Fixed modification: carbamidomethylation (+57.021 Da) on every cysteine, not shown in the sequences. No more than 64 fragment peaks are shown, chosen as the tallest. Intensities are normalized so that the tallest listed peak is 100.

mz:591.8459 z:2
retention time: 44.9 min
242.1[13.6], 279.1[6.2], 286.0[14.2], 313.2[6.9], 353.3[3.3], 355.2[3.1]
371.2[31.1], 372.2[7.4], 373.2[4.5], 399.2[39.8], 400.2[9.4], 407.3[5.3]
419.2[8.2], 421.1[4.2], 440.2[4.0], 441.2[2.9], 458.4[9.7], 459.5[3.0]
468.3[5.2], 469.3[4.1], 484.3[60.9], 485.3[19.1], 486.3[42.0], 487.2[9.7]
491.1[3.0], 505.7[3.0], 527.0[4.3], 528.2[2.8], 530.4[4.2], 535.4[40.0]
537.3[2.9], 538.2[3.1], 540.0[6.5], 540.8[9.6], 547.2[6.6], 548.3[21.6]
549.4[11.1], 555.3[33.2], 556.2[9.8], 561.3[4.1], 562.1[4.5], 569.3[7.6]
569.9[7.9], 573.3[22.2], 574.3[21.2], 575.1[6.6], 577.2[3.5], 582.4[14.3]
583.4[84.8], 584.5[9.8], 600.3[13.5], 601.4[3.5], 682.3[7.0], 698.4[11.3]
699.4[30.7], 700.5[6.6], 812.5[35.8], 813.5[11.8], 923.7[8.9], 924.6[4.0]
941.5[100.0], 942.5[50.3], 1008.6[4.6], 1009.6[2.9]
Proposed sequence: LKENDVPIVR
ID confidence: very strong
Precursor mass error: +0.4 ppm | Matched intensity: 61% | Cleavages seen: 8 of 9 | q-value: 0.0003 | Protein: Metallothiol transferase (HNR31_001892, A0A7V9Z6W2) | Position in protein: 84-93 | Precursor neutral mass: 1181.677 Da | Residues whose order the peaks leave open: I8-V9
Ion assignments: b2 = 242.1 | b3-H2O = 353.3 | b3 = 371.2 | b3 iso1 = 372.2 | b7++ = 399.2 | b4-NH3 = 468.3 | y4 = 484.3 | y9++ = 535.4 | b5-H2O = 582.4 | y5 = 583.4 | y5 iso1 = 584.5 | b5 = 600.3 | b5 iso1 = 601.4 | b6-NH3 = 682.3 | y6 = 698.4 | b6 = 699.4 | b6 iso1 = 700.5 | y7 = 812.5 | y7 iso1 = 813.5 | y8 = 941.5 | y8 iso1 = 942.5 | b9 = 1008.6 | b9 iso1 = 1009.6

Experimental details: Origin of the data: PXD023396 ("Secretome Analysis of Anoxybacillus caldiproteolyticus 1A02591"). Sample source (organism): Thermaerobacillus caldiproteolyticus. Sample conditions: strain: 1A02591; material: culture supernatant (secretome); medium: casein medium (0.3% casein, 0.2% yeast extract, artificial seawater, pH 7.5); time: 12 h growth at 55°C; extract: TCA/acetone precipitated proteins, trypsin digest; genome: JAEILW000000000. Protease used: trypsin. Fragmentation was carried out by CID, with LTQ Orbitrap Elite as the instrument. The fragment scans are low resolution (about ±0.5 m/z).